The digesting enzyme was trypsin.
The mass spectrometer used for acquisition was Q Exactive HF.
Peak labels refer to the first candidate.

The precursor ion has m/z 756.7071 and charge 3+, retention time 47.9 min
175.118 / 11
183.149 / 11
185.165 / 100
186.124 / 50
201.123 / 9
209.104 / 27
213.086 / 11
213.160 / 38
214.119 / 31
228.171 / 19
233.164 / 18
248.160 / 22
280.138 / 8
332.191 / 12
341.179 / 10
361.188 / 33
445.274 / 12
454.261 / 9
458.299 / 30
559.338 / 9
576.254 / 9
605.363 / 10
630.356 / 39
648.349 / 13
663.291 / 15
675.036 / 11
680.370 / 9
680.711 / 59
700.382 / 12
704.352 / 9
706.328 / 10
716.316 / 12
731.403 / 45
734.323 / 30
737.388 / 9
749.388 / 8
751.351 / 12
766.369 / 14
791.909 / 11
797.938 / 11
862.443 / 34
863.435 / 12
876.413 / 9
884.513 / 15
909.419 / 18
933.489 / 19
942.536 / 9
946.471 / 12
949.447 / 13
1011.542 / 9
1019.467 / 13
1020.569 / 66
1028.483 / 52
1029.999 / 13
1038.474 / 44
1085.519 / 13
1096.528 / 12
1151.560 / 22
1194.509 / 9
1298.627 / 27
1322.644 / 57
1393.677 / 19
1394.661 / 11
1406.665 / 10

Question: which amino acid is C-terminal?
K = lysine.

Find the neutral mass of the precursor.
Result 2267.099 Da; calc: (m/z − 1.00728) × 3.

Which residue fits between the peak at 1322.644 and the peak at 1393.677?
Taking the difference yields 71.033, in agreement with alanine (A), residue mass 71.037.

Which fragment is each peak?
a2: 185.165
y12: 1322.644
y19++: 1028.483
y7: 731.403
y6: 630.356
b2: 213.160
y8: 862.443
y9: 933.489
y13: 1393.677
y17++: 949.447
y19-H2O++: 1019.467
y3: 332.191
y10: 1096.528
b9: 946.471
y4: 445.274
b13: 1406.665
y2-NH3: 201.123

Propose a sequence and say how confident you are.
VLGTFGYHAPEYAMTGQLNAK
Reliability: 99%
Competing matches: -